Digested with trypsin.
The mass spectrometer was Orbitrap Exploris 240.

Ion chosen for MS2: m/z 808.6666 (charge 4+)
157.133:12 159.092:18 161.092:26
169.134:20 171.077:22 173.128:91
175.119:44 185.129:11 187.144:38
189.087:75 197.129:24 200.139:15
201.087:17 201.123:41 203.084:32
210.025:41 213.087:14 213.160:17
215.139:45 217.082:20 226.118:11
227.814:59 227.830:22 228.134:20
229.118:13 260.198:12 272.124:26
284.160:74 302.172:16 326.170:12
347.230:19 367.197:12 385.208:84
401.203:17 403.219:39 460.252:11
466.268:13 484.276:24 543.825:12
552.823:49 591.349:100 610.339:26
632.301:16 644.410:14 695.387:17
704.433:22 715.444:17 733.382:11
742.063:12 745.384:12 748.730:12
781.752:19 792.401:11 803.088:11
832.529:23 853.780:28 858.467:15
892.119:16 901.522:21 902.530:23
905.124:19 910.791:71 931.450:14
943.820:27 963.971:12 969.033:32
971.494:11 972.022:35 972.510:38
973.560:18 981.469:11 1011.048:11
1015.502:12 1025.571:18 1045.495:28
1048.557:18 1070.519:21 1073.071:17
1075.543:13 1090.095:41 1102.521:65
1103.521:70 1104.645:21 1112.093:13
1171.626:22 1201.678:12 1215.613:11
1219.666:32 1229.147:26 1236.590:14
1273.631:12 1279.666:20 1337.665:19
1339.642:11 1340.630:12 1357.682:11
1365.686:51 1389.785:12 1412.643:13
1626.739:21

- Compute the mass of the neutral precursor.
  In daltons, 3230.637, from (m/z − 1.00728) × 4.

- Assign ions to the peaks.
  a2+ 161.092 | b2-H2O+ 171.077 | int. TV-CO 173.128 | int. TL-CO 187.144 | b2+ 189.087 | int. TL-H2O 197.129 | int. TV 201.123 | int. TL 215.139 | int. DT 217.082 | int. LD 229.118 | y2+ 260.198 | int. VGD 272.124 | b3-H2O+ 284.160 | b3+ 302.172 | y3+ 347.230 | b4-H2O+ 385.208 | b4+ 403.219 | b5-H2O+ 484.276 | y10-H2O++ 543.825 | y10++ 552.823 | y5+ 591.349 | y11++ 610.339 | y13++ 695.387 | y6+ 704.433 | y7+ 832.529 | y24+++ 910.791 | y25+++ 943.820 | y17++ 969.033 | y18++ 1025.571 | y19++ 1090.095 | y10+ 1104.645 | y20++ 1171.626 | y11+ 1219.666 | y21++ 1229.147 | y22++ 1279.666 | y24++ 1365.686 | y13+ 1389.785

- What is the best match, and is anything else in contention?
    STLTVGDTDYEIYRLDAVDGSQKLPFSLK [99%]